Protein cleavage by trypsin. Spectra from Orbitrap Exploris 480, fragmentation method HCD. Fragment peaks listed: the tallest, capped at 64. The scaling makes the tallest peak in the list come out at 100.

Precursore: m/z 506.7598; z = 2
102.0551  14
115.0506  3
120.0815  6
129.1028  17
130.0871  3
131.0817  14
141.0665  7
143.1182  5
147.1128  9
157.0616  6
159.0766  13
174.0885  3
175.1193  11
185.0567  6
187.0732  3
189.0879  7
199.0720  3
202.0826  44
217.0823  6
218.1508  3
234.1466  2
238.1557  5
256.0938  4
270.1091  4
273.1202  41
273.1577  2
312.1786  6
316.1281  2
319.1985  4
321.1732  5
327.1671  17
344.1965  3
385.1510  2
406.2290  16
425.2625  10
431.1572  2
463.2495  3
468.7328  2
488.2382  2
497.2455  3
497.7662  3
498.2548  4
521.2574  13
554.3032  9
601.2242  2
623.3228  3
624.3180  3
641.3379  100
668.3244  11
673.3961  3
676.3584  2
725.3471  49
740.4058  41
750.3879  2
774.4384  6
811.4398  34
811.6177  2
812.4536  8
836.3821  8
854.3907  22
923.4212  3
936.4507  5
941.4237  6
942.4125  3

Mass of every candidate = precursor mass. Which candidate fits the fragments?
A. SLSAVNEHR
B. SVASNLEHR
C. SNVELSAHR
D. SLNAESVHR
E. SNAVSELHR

Answer: E
Ion types: b and y; matched: 3 for A, 4 for B, 6 for C, 3 for D and 12 for E.

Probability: 90%
Fragment ions: 102.0551 = imm E, 174.0885 = a2, 175.1193 = y1, 185.0567 = b2-NH3, 189.0879 = int(SE-CO), 199.0720 = int(SE-H2O), 202.0826 = b2, 217.0823 = int(SE), 256.0938 = b3-NH3, 273.1202 = b3, 312.1786 = y2, 321.1732 = y5^2+, 406.2290 = y7^2+, 425.2625 = y3, 463.2495 = y8^2+, 498.2548 = parent-NH3^2+, 554.3032 = y4, 623.3228 = y5-H2O, 641.3379 = y5, 740.4058 = y6, 811.4398 = y7
Looks chimeric with: ASEGFDSTAK/2 at m/z 506.73, with 147.1128 = y1, 159.0766 = b2, 218.1508 = y2, 319.1985 = y3, 521.2574 = y5, 668.3244 = y6, 725.3471 = y7, 854.3907 = y8, 941.4237 = y9